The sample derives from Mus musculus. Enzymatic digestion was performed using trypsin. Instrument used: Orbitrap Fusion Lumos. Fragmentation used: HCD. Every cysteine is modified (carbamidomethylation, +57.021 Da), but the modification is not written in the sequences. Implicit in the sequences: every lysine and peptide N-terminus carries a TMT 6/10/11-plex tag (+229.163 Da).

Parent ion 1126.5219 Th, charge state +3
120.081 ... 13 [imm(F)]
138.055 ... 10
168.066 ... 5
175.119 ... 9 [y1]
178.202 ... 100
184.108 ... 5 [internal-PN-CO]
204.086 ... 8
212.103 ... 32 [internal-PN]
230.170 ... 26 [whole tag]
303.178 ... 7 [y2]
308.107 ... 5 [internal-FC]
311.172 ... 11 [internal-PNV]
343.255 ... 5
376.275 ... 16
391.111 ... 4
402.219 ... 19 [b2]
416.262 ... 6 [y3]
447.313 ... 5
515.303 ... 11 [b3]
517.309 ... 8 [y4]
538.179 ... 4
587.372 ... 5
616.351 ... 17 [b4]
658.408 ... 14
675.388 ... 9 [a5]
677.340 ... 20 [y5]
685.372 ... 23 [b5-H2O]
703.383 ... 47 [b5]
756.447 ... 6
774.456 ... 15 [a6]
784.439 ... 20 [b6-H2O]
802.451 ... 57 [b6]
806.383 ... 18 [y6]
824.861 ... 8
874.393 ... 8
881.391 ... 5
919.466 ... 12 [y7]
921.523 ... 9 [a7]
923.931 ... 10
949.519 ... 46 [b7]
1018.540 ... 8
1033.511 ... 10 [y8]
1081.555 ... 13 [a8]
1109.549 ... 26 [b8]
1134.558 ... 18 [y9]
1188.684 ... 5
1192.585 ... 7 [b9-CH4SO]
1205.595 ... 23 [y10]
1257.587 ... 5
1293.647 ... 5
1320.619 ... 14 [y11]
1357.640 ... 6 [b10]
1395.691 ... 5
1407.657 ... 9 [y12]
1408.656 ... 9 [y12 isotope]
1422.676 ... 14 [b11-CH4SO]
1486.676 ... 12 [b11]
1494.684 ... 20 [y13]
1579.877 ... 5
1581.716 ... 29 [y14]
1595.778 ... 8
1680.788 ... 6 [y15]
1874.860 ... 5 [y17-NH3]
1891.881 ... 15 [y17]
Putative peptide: GDITSVFCM(+15.99)TEPNVSSSDATNIECTIQR, confident
Formula: C135[13C]4H226N37[15N]O53S3
Calculated mass: 3376.5424 Da
Bond coverage: 24 of 27
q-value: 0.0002
From protein: Acyl-CoA dehydrogenase family member 11 (Acad11, Q80XL6)
Protein positions: 497-524
Observed mass: 3376.544 Da